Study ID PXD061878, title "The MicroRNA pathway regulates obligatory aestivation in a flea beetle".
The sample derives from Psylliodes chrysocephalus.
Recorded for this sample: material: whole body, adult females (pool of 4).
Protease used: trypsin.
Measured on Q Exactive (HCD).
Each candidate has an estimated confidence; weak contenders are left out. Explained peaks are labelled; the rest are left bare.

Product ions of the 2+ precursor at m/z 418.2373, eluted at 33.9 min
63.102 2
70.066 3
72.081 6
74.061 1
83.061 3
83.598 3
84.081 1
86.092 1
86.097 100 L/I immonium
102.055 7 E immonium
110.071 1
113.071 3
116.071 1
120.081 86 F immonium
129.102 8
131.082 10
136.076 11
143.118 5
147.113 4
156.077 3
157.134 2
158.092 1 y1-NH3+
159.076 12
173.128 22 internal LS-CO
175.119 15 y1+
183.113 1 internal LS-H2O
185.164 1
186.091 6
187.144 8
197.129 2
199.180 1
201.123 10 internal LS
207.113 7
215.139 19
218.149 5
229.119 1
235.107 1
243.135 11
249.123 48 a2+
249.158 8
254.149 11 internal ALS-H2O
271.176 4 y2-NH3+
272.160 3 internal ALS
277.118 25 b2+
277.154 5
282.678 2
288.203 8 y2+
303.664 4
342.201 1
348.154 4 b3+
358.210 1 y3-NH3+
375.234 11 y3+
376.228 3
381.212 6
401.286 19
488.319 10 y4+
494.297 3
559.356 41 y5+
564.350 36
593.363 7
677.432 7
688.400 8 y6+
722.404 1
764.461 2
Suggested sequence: FEALSLR
Conf.: 99%
Modified residues: none; Formula: C38H62N10O11; Calculated mass: 834.4600 Da; Error: +0.1 ppm; Share of listed intensity explained: 62%; Cleavages seen: 6 of 6; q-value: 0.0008; Source protein: Mitochondrial import receptor subunit TOM70 (PSYICH_LOCUS605, A0A9P0G6I2); Residues: 262-268; Protein's organism: Psylliodes chrysocephalus; Precursor neutral mass: 834.460 Da; Order not fixed by the main ion series: none